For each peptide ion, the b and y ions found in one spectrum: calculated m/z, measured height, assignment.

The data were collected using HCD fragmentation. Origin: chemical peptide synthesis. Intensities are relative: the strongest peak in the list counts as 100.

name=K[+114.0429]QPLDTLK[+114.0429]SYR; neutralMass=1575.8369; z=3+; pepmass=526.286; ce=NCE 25
mz=603.828 int=100 y9++
mz=667.352 int=75 y4
mz=425.214 int=52 y3
mz=371.204 int=39 b2
mz=797.415 int=30 b6
mz=441.246 int=28 y6++
mz=334.180 int=24 y4++
mz=696.367 int=21 b5
mz=390.722 int=16 y5++
mz=780.436 int=16 y5
mz=576.822 int=14 b8++
mz=910.499 int=13 b7
mz=996.511 int=13 y7
mz=338.182 int=10 y2
mz=881.484 int=8 y6
mz=498.759 int=6 y7++
mz=581.341 int=6 b4
mz=175.119 int=5 y1
mz=399.211 int=5 b6++
mz=1206.648 int=3 y9
mz=348.687 int=2 b5++
mz=455.753 int=2 b7++
mz=468.257 int=2 b3
mz=555.301 int=2 y8++
mz=620.338 int=2 b9++
mz=667.857 int=2 y10++
mz=1109.595 int=2 y8
mz=234.632 int=1 b3++
$$$$

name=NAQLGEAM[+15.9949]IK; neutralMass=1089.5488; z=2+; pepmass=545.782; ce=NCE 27
mz=664.333 int=100 y6
mz=777.417 int=76 y7
mz=314.146 int=65 b3
mz=905.476 int=26 y8
mz=186.087 int=23 b2
mz=478.269 int=17 y4
mz=427.230 int=15 b4
mz=453.242 int=13 y8++
mz=607.312 int=8 y5
mz=147.113 int=5 y1
mz=407.232 int=5 y3
mz=260.197 int=3 y2
mz=332.670 int=3 y6++
mz=488.760 int=3 y9++
mz=484.251 int=1 b5
mz=976.513 int=1 y9
$$$$

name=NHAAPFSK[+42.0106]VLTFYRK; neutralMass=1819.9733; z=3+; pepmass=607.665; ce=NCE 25
mz=785.443 int=100 y13++
mz=714.393 int=85 y5
mz=827.477 int=53 y6
mz=749.924 int=48 y12++
mz=252.109 int=43 b2
mz=895.442 int=21 b8
mz=926.546 int=21 y7
mz=414.242 int=18 y6++
mz=613.346 int=18 y4
mz=994.510 int=18 b9
mz=147.113 int=17 y1
mz=497.759 int=17 b9++
mz=638.305 int=13 b6
mz=394.183 int=11 b4
mz=323.146 int=7 b3
mz=554.301 int=7 b10++
mz=466.277 int=6 y3
mz=604.825 int=6 b11++
mz=448.225 int=5 b8++
$$$$

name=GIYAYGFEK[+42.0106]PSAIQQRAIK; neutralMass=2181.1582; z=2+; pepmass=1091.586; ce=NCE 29
mz=1111.658 int=100 y10
mz=334.176 int=36 b3
mz=405.213 int=27 b4
mz=1281.764 int=25 y11
mz=1614.896 int=24 y14
mz=743.452 int=16 y6
mz=807.952 int=15 y14++
mz=1410.806 int=14 y12
mz=889.483 int=12 y15++
mz=1006.534 int=12 y17++
mz=856.536 int=11 y7
mz=925.002 int=11 y16++
mz=901.409 int=9 b8
mz=1071.515 int=9 b9
mz=615.394 int=7 y5
mz=1557.875 int=7 y13
mz=927.573 int=4 y8
mz=1014.605 int=4 y9
mz=1777.960 int=4 y15
mz=487.335 int=3 y4
mz=625.298 int=3 b6
mz=641.385 int=3 y11++
mz=772.366 int=3 b7
mz=147.113 int=2 y1
mz=171.113 int=2 b2
$$$$

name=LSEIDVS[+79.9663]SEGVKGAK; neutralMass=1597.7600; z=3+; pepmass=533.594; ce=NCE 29
mz=743.345 int=100 y14++
mz=201.123 int=94 b2
mz=578.766 int=67 y11++
mz=635.308 int=53 y12++
mz=330.166 int=49 b3
mz=699.829 int=47 y13++
mz=275.171 int=38 y3
mz=559.356 int=38 y6
mz=942.429 int=26 y9
mz=147.113 int=24 y1
mz=691.316 int=24 b13++
mz=403.266 int=20 y4
mz=775.431 int=20 y8
mz=388.219 int=15 y8++
mz=521.252 int=15 y10++
mz=688.399 int=15 y7
mz=1156.525 int=12 y11
mz=471.718 int=9 y9++
mz=280.182 int=8 y6++
mz=218.150 int=7 y2
mz=1041.498 int=7 y10
mz=443.250 int=5 b4
mz=558.277 int=5 b5
mz=502.335 int=4 y5
$$$$

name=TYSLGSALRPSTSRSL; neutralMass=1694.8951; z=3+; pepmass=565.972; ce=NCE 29
mz=716.399 int=100 y14++
mz=616.341 int=40 y12++
mz=672.883 int=17 y13++
mz=265.118 int=13 b2
mz=587.831 int=7 y11++
mz=352.150 int=4 b3
mz=797.931 int=4 y15++
mz=544.315 int=3 y10++
mz=132.102 int=2 y1
mz=747.400 int=2 y7
mz=508.796 int=1 y9++
$$$$